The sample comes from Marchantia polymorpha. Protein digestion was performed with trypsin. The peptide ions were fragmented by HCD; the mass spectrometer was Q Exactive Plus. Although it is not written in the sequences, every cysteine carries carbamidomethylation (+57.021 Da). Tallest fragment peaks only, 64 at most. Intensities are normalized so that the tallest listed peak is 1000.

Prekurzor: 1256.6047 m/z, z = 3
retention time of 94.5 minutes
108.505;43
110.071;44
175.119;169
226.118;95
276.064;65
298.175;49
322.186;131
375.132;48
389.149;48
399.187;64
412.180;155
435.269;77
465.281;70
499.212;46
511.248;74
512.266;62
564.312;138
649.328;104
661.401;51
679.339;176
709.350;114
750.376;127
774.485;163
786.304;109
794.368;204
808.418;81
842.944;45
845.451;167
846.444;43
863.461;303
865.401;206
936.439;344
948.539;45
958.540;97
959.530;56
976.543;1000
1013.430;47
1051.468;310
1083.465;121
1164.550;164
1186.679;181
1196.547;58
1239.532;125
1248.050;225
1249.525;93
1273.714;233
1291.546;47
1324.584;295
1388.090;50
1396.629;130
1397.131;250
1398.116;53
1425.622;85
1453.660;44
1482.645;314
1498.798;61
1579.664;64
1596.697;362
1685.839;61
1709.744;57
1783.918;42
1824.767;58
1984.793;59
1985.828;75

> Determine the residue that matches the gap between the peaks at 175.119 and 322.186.
Taking the difference yields 147.067, in agreement with phenylalanine (F), residue mass 147.068.

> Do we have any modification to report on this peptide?
None to report.

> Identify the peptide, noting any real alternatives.
  SDPVIHTLLPLSPQGEVCDINGTCLDAADDELFR 99%

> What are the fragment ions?
110.071 is Imm-H, 175.119 is y1, 226.118 is internal PQ, 276.064 is internal CD, 298.175 is internal PLS, 322.186 is y2, 375.132 is internal VCD, 389.149 is internal EVC, 399.187 is b4, 412.180 is internal PQGE, 435.269 is y3, 465.281 is internal IHTL, 511.248 is internal PQGEV, 512.266 is b5, 564.312 is y4, 649.328 is b6, 661.401 is internal PVIHTL, 679.339 is y5, 750.376 is b7, 794.368 is y6, 842.944 is b16 2+, 845.451 is b8-H2O, 863.461 is b8, 865.401 is y7, 936.439 is y8, 958.540 is b9-H2O, 976.543 is b9, 1051.468 is y9, 1164.550 is y10, 1186.679 is b11, 1239.532 is y22-NH3 2+, 1248.050 is y22 2+, 1273.714 is b12, 1291.546 is y23 2+, 1324.584 is y11, 1396.629 is y25 2+, 1397.131 is y25 2+ M+1, 1425.622 is y12, 1482.645 is y13, 1579.664 is y14-NH3, 1596.697 is y14

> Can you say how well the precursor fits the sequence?
Using the theoretical m/z of 1256.6012, one obtains an error of +2.8 ppm.

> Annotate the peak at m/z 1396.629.
That's y25 2+ at m/z 1396.629, in other words the last 25 residues (PLSPQGEVCDINGTCLDAADDELFR), charge 2+.

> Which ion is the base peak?
The peak at m/z 976.543 is the ion b9, which here means the first 9 residues (SDPVIHTLL), charge 1+.

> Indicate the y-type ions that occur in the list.
y1, y2, y3, y4, y5, y6, y7, y8, y9, y10, y11, y12, y13, y14, y22, y23 and y25.